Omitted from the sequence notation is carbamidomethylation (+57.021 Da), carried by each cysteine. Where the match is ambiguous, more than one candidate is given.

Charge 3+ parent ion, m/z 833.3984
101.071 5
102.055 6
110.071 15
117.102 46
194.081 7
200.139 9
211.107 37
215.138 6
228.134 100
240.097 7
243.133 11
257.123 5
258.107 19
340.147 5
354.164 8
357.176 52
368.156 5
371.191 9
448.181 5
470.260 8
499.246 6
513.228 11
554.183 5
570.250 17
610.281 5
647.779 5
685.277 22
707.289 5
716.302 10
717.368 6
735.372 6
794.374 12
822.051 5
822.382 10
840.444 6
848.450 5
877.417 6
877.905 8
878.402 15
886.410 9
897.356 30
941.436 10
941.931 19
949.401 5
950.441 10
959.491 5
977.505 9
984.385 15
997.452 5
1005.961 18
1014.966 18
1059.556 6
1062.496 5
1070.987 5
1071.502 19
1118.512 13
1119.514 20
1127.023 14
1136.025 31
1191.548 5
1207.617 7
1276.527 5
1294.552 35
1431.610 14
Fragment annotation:
| m/z | ion |
|---|---|
| 228.134 | b2 |
| 357.176 | b3 |
| 211.107 | b2-NH3 |
| 1294.552 | y12 |
| 1136.025 | y20++ |
| 897.356 | y8 |
| 685.277 | y6 |
| 1119.514 | b20++ |
| 941.931 | y17-NH3++ |
| 258.107 | internal QE |
| 1071.502 | y19++ |
| 1005.961 | y18-H2O++ |
| 1014.966 | y18++ |
| 570.250 | y5 |
| 878.402 | y16-NH3++ isotope |
| 984.385 | y9 |
| 110.071 | immonium H |
| 1127.023 | y20-H2O++ |
| 1431.610 | y13 |
| 513.228 | y4 |
| 243.133 | y2-H2O |
| 716.302 | y13++ |
| 941.436 | y17-H2O++ |
| 822.382 | y15++ |
| 950.441 | y17++ |
| 200.139 | a2 |
| 371.191 | internal QEL |
| 886.410 | y16++ |
| 470.260 | b4 |
| 877.905 | y16-NH3++ |
| 240.097 | internal QE-H2O |
| 499.246 | internal LEQQ |
| 102.055 | immonium E |
| 1062.496 | y19-H2O++ |
| 340.147 | b3-NH3 |
| 647.779 | y12++ |
| 257.123 | internal QQ |
| 1191.548 | y21-NH3++ |
| 610.281 | internal PNVSPD |
| 101.071 | immonium Q |
Potential peptides:
#1 VQELEQQLVHPNVSPDN(deam)GHDEL, near certain, 99%
Theoretical neutral mass: 2497.1721 Da; Matched intensity: 78%; Neutral mass: 2497.173 Da; Order not shown by the fragments: V1-Q2, L8-V9, P11-V13, P15-D16, H19-D20, E21-L22

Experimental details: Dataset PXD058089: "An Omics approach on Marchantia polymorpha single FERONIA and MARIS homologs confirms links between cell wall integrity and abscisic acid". The biological material was derived from Marchantia polymorpha. Experimental condition: run type: fraction series; material: thallus with rhizoids; pooled conditions: Tak-1, Tak-2, Mpfer-1, Mpmri-1; extract: strong cation exchange fractionation; fraction: SCX fraction 5. enzyme=trypsin. Measured on Q Exactive Plus (HCD).